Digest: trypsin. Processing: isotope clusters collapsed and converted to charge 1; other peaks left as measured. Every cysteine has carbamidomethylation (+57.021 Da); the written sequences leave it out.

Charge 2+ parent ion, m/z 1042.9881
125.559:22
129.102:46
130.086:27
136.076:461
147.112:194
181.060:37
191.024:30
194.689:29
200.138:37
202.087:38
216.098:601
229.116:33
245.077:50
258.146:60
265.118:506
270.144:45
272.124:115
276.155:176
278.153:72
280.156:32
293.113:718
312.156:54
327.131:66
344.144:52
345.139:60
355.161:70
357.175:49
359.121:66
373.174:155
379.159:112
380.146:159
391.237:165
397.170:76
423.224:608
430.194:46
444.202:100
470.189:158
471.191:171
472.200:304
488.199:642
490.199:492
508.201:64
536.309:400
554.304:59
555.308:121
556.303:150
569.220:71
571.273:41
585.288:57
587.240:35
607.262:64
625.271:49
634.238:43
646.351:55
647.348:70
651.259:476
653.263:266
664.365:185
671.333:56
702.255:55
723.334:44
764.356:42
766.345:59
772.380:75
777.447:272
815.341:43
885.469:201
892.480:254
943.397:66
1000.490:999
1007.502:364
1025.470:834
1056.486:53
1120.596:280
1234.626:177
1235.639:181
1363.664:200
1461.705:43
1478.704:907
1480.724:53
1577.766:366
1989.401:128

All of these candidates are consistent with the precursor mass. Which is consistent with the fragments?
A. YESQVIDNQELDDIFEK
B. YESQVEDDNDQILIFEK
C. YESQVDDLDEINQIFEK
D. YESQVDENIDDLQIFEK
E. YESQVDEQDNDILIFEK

Answer: D
Tally of matched b and y ions: 10 for A, 11 for B, 12 for C, 17 for D and 12 for E.

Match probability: 0.99
Annotated peaks:
147.112 y1
276.155 y2
423.224 y3
536.309 y4
664.365 y5
777.447 y6
892.480 y7
1007.502 y8
1120.596 y9
1234.626 y10
1363.664 y11
1478.704 y12
1577.766 y13
293.113 b2
380.146 b3
508.201 b4
607.262 b5
129.102 y1-H2O
130.086 y1-NH3
258.146 y2-H2O
646.351 y5-H2O
647.348 y5-NH3
490.199 b4-H2O
265.118 a2
216.098 SQ internal
229.116 ID internal
245.077 DE internal
327.131 ESQ-H2O internal
344.144 VDE internal
345.139 ESQ internal
357.175 ENI internal
359.121 DEN internal
430.194 SQVD internal
472.200 QVDE internal
136.076 imm Y
1235.639 y10 isotope